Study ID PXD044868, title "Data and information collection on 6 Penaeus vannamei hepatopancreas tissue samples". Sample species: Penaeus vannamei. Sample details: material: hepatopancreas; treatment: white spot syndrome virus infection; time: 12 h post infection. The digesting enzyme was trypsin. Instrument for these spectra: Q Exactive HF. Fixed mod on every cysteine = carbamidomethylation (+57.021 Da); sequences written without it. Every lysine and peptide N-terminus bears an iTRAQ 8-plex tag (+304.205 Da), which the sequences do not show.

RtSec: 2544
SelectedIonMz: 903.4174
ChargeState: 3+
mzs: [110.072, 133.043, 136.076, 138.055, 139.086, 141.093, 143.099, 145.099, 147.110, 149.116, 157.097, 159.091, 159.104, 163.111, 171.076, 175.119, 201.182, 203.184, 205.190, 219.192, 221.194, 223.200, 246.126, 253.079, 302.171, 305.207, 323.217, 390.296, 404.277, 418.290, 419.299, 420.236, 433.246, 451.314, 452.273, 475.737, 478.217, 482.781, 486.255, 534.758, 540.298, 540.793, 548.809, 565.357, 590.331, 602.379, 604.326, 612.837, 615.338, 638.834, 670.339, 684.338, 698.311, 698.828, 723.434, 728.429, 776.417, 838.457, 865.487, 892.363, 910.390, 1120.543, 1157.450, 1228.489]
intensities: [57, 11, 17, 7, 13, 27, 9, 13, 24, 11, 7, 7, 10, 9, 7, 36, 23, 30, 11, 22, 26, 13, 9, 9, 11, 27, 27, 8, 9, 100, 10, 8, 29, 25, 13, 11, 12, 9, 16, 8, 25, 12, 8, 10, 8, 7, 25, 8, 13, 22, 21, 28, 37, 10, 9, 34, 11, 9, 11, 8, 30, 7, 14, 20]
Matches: {"FYLHVDQCIASCPDGTYSDR": 0.99}
Modifications: only the fixed ones; Formula: C110[13C]7H174N31[15N]O38S2; Precursor mass error: -0.4 ppm; Bonds covered: 12 of 19; Source protein: Putative furin-like protease 2-like (C7M84_019170, A0A3R7NP35); Position in protein: 403-422; Order not fixed by the main ion series: F1-Y2, S11-C12, P13-D14, G15-D19
Assigned peaks:
H immonium	110.072
C(cam) immonium	133.043
Y immonium	136.076
y1	175.119
b4++	433.246
b5++	482.781
b6++	540.298
b7++	604.326
b2	615.338
b8++	684.338
y6	698.311
b3	728.429
b4	865.487
y8	910.390
y10	1157.450
y11	1228.489